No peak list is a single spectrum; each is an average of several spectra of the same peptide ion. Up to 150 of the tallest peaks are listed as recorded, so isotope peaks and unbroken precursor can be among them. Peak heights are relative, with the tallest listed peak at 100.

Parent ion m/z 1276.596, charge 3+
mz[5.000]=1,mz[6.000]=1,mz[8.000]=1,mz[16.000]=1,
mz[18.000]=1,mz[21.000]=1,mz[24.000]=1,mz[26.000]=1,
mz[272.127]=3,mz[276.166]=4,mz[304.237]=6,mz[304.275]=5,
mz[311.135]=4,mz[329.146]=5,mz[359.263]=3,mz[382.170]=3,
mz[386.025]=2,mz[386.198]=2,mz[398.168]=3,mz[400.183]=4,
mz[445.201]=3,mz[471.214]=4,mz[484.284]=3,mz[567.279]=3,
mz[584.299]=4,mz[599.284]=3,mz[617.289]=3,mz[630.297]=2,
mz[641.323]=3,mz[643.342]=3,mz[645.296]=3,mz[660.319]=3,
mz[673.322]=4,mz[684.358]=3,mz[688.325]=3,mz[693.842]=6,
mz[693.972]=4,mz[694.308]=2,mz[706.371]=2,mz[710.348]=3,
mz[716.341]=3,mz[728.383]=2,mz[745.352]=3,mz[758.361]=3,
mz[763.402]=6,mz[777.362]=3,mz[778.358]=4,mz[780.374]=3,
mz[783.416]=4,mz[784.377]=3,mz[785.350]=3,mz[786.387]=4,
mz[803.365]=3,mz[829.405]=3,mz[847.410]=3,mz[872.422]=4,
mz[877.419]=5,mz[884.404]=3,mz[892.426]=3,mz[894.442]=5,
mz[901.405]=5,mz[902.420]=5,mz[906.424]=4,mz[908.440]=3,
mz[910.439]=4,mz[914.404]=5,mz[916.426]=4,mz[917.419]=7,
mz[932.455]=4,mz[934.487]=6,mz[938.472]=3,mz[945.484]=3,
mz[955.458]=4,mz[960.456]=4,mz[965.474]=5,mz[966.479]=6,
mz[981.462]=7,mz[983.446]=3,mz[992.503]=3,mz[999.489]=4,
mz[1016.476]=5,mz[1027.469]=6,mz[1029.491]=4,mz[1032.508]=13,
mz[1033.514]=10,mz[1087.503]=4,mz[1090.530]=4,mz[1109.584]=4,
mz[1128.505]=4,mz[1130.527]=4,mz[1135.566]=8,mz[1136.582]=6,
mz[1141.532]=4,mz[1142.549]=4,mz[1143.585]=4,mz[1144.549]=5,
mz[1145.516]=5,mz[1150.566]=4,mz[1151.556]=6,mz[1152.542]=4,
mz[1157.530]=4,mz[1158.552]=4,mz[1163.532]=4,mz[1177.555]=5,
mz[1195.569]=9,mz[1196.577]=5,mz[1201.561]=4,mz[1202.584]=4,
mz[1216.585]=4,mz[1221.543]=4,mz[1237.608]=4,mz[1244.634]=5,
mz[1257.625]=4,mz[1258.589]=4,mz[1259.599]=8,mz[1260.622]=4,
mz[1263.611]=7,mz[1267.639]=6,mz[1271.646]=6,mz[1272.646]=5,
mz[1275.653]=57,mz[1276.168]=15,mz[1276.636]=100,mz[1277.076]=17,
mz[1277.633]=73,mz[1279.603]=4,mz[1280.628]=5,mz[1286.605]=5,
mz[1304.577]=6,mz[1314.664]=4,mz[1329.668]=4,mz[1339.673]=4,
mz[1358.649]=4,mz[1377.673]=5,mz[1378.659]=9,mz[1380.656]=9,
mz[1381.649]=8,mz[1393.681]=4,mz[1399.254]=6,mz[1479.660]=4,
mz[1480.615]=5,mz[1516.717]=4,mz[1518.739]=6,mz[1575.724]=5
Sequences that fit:
  EAQAAQWELNYVALDGNIGC(cam)M(ox)VN(deam)GAGLAMGTMDIVK	moderate, 75%
  EAQAAQWELNYVALDGN(deam)IGC(cam)M(ox)VNGAGLAMGTMDIVK	very weak, 10%
Positional isomers that this scan does not fully resolve.
Protein match: Succinate--CoA ligase [ADP-forming] subunit beta (sucC, P0A836); Residues: 242-277; Protein's organism: Escherichia coli
Annotated peaks (best match): y3 (359.263), y6 (706.371), y7 (763.402), y8 (894.442), y9 (965.474), y11 (1135.566), y13 (1263.611), y14 (1378.659), y23^2+ (1177.555), b3 (329.146), b4 (400.183), b5 (471.214), b6 (599.284), b7 (785.350), b8 (914.404), b9 (1027.469), b10 (1141.532), b11 (1304.577), y8-NH3 (877.419), y17-NH3^2+ (884.404), b3-H2O (311.135), b4-H2O (382.170), b11-H2O (1286.605), a9 (999.489), int(VN(deam)G) (272.127), y11 isotope (1136.582), b10 isotope (1142.549)

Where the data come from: Biological source: Escherichia coli. Fragmentation method: HCD.